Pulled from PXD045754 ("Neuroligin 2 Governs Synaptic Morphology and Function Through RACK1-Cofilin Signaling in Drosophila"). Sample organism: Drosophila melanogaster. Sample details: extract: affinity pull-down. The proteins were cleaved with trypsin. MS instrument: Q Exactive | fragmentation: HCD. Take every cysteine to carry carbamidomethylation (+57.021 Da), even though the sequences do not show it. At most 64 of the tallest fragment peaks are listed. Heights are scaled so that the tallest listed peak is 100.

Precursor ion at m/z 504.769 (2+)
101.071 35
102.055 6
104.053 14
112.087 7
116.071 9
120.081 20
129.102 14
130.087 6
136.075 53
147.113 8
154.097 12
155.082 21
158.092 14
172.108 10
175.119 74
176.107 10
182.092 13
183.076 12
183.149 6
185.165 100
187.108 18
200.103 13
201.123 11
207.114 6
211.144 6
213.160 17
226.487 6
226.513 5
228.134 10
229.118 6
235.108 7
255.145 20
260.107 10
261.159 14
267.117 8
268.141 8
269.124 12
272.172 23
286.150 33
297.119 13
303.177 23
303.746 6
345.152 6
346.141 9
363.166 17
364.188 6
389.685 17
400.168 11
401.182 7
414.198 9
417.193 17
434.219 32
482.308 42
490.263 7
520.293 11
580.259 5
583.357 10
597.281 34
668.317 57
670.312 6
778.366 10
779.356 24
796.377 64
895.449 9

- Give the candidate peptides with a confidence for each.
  {"LVQAYMQR": "99%"}

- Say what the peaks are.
  101.071 -> imm. Q, 104.053 -> imm. M, 112.087 -> imm. R-NH3, 136.075 -> imm. Y, 158.092 -> y1-NH3, 172.108 -> internal QA-CO, 175.119 -> y1, 185.165 -> a2, 200.103 -> internal QA, 207.114 -> internal AY-CO, 213.160 -> b2, 228.134 -> internal VQ, 235.108 -> internal AY, 260.107 -> internal MQ, 286.150 -> y2-NH3, 303.177 -> y2, 363.166 -> internal QAY, 417.193 -> y3-NH3, 434.219 -> y3, 580.259 -> y4-NH3, 597.281 -> y4, 668.317 -> y5, 779.356 -> y6-NH3, 796.377 -> y6, 895.449 -> y7

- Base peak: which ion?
  m/z 185.165 is a2: the first 2 residues (LV), charge 1+, minus CO.